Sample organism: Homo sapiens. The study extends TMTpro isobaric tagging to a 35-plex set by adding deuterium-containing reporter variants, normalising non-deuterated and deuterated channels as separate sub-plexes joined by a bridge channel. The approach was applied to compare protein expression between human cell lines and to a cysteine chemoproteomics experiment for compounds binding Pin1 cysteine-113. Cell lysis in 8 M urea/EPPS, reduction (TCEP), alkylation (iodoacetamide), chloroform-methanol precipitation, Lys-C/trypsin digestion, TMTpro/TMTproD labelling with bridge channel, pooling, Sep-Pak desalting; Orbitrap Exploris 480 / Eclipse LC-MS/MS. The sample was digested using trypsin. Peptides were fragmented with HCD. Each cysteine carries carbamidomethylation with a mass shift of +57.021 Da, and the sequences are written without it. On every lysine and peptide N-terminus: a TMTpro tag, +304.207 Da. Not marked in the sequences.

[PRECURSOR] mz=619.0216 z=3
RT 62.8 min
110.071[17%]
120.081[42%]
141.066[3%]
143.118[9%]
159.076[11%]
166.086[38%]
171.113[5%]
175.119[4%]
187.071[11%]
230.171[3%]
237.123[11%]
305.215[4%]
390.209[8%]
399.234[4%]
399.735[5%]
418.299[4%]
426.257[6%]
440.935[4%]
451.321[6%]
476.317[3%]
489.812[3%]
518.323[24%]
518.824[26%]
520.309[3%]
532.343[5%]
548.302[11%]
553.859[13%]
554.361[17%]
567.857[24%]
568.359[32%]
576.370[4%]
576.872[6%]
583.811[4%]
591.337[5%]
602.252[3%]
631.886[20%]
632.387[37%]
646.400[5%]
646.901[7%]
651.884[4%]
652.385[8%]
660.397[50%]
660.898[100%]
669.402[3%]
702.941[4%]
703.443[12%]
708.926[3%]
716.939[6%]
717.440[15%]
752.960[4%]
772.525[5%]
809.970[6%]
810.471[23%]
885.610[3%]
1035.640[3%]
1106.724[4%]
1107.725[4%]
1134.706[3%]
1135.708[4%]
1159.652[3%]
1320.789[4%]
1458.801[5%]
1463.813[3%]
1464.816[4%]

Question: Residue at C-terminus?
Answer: F, phenylalanine.

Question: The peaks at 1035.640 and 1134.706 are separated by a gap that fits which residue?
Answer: Gap 99.066: valine (V), residue mass 99.068.

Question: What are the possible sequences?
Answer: HRPIGIGVQGLADAF
Reliability: 0.99
Runners-up: none found

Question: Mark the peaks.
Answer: {"660.397": "b10(2+)", "120.081": "imm(F)", "166.086": "y1", "568.359": "b8(2+) isotope", "518.824": "b7(2+) isotope", "567.857": "b8(2+)", "518.323": "b7(2+)", "631.886": "b9(2+)", "110.071": "imm(H)", "237.123": "y2", "809.970": "b13(2+)", "716.939": "b11(2+)", "305.215": "whole tag", "1135.708": "b8 isotope", "651.884": "b10-17(2+)", "1134.706": "b8", "1035.640": "b7", "489.812": "b6(2+)"}

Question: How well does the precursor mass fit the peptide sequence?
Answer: The theoretical m/z is 619.0218, which gives an error of -0.4 ppm.

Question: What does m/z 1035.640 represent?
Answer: Identity of m/z 1035.640: b7 - the first 7 residues (HRPIGIG), charge 1+.